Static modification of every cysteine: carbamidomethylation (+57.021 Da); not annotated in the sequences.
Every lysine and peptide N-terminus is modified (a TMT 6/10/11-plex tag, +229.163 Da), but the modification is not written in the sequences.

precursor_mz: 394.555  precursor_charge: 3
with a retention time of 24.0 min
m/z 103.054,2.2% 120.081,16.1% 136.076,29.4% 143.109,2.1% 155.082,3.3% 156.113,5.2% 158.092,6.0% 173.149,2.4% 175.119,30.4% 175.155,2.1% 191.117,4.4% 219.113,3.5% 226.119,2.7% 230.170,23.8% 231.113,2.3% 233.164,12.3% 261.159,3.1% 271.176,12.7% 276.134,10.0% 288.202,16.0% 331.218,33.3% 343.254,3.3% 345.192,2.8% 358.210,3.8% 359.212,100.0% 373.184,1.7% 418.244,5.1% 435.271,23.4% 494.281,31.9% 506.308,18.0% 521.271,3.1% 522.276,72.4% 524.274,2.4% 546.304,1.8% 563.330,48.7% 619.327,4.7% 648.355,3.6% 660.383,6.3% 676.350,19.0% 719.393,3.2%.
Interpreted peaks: 175.119 [y1 +R]; 288.202 [y2 +I]; 435.271 [y3 +F]; 506.308 [y4 +A]; 563.330 [y5 +G]; 660.383 [y6 +P]; 359.212 [b1 +E]; 522.276 [b2 +Y]; 619.327 [b3 +P]; 676.350 [b4 +G]; 158.092 [y1-NH3]; 271.176 [y2-NH3]; 418.244 [y3-NH3]; 546.304 [y5-NH3]; 331.218 [a1]; 494.281 [a2]; 648.355 [a4]; 155.082 [int PG]; 191.117 [int AF-CO]; 219.113 [int AF]; 226.119 [int PGA]; 233.164 [int FI-CO]; 261.159 [int FI]; 276.134 [int GAF]; 373.184 [int PGAF]; 120.081 [Imm-F]; 136.076 [Imm-Y]; 230.170 [intact tag]
Proposed peptide: EYPGAFIR
Est. probability: 99%
Also possible: none close
Monoisotopic mass: 1180.6443 Da
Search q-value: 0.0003
Observed mass: 1180.643 Da
Stretches of unproven order: none

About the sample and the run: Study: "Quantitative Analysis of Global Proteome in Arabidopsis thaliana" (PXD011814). Derived from Arabidopsis thaliana. Conditions of this sample: material: seedling. Digestion protease: trypsin. Mass spectrometer Q Exactive, fragmentation HCD.